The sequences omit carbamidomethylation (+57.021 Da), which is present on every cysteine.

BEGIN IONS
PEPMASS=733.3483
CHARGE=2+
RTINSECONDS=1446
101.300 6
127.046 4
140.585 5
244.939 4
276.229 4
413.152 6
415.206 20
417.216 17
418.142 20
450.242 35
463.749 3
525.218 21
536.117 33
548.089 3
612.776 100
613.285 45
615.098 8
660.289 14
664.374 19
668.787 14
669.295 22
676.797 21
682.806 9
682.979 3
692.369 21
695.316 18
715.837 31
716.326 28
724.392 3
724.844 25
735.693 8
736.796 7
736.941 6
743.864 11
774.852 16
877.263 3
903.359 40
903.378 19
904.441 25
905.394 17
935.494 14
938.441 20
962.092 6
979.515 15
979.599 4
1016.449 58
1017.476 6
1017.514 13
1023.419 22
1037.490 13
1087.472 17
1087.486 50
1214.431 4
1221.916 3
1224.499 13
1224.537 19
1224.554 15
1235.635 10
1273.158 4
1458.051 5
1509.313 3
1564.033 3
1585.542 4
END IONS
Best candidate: LQHALEDQIY[+79.9663]R - 99%
Modifications: phosphorylation on Y10; Formula: C61H97N18O22P; Calculated monoisotopic mass: 1464.6762 Da; Precursor error: +4.0 ppm; Bonds covered: 7 of 10; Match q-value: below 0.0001; Measured neutral mass: 1464.682 Da; Order not fixed by the main ion series: D7-I9, Y10-R11
Annotated peaks:
- 418.142: y2
- 903.359: y6
- 1016.449: y7
- 1087.486: y8
- 1224.537: y9
- 612.776: y9++
- 676.797: y10++
- 450.242: b4
- 692.369: b6
- 664.374: a6
- 724.844: parent-NH3++

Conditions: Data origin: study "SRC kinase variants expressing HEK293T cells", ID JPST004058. Source organism: Homo sapiens. Enzyme used for proteolysis: trypsin.